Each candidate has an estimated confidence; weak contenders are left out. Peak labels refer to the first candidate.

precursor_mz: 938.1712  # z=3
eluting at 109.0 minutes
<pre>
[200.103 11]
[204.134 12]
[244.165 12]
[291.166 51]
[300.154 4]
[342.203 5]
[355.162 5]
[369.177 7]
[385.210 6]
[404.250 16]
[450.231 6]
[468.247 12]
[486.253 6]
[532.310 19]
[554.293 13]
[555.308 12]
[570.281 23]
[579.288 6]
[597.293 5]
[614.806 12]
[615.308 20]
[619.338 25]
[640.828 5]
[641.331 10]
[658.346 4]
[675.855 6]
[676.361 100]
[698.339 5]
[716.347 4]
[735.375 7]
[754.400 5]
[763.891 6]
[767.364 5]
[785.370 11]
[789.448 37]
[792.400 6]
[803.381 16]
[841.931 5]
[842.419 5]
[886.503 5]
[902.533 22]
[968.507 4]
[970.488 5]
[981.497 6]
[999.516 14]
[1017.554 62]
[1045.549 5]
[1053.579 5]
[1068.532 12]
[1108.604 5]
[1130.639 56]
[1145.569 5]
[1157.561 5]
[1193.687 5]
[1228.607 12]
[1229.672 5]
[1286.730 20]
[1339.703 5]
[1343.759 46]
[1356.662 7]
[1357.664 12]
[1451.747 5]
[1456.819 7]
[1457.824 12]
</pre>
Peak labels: 200.103 is int(AQ), 204.134 is y2, 291.166 is y3, 300.154 is b3, 342.203 is int(IDL), 369.177 is b4-H2O, 385.210 is int(TSPV), 404.250 is y4, 468.247 is b5-H2O, 486.253 is b5, 532.310 is y6, 554.293 is int(PVSAAQ), 597.293 is b6-H2O, 615.308 is b6, 619.338 is y7, 658.346 is y8-H2O, 676.361 is y8, 698.339 is b7-H2O, 716.347 is b7, 785.370 is b8-H2O, 789.448 is y9, 803.381 is b8, 902.533 is y10, 981.497 is b10-H2O, 1017.554 is y11, 1068.532 is b11-H2O, 1130.639 is y12, 1157.561 is b12, 1228.607 is b13, 1286.730 is y14, 1343.759 is y15, 1356.662 is b14, 1451.747 is b15-H2O, 1456.819 is y16, 1457.824 is y16 iso1
Potential peptides: {"EGLSVETSPVSAAQLGGVIDLIGSGAISGK": 0.99}
Modifications: none
Chemical formula: C121H206N32O44
Monoisotopic mass: 2811.4866 Da
Share of listed intensity explained: 76%
Bonds covered: 20 of 29
Observed mass: 2811.492 Da

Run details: The analysed material came from Paracoccus denitrificans SD1. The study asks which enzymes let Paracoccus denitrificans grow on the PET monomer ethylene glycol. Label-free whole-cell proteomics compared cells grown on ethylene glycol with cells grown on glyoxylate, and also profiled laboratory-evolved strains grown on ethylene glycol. Recorded for this sample: material: cells. Proteolysis: trypsin. Which instrument and fragmentation? Orbitrap Exploris 480 and HCD.